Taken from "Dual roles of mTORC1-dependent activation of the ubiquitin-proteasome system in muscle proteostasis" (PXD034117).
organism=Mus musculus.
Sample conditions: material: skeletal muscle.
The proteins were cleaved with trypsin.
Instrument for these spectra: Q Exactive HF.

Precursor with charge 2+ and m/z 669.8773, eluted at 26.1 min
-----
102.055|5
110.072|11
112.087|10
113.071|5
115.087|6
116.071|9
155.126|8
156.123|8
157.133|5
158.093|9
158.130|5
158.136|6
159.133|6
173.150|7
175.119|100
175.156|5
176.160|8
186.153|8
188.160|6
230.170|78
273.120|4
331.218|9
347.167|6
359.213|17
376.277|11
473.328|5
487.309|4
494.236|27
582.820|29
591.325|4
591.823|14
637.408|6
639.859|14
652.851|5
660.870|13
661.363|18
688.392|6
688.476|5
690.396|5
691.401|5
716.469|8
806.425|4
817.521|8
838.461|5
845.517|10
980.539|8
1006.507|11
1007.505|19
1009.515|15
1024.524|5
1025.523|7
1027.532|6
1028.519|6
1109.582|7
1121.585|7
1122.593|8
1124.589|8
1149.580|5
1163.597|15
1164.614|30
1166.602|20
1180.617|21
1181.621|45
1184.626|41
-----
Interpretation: (+229.16)-EK(+229.16)EFGDR [confident]
PTMs: a TMT 6/10/11-plex tag on the N-terminus and a TMT 6/10/11-plex tag on K2
Formula: C53[13C]8H97N13[15N]2O18
Theoretical neutral mass: 1337.7345 Da
Share of listed intensity explained: 44%
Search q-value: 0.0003
Protein match: Peroxiredoxin-like 2A (Prxl2a, Q9CYH2)
Position in protein: 189-195
Protein's organism: Mus musculus
Observed mass: 1337.740 Da
Order taken from the database: G5-D6
Ion assignments:
y1: 175.12
y3: 347.17
y4: 494.24
y6: 980.54
b1: 359.21
b2: 716.47
b3: 845.52
b6^2: 582.82
y1-17: 158.09
y2-17: 273.12
a1: 331.22
a2: 688.48
a3: 817.52
parent-18^2: 660.87
parent-17^2: 661.36
internal-K(+229.16)EFG: 691.40
imm(E): 102.06
imm(R-17): 112.09
intact tag: 230.17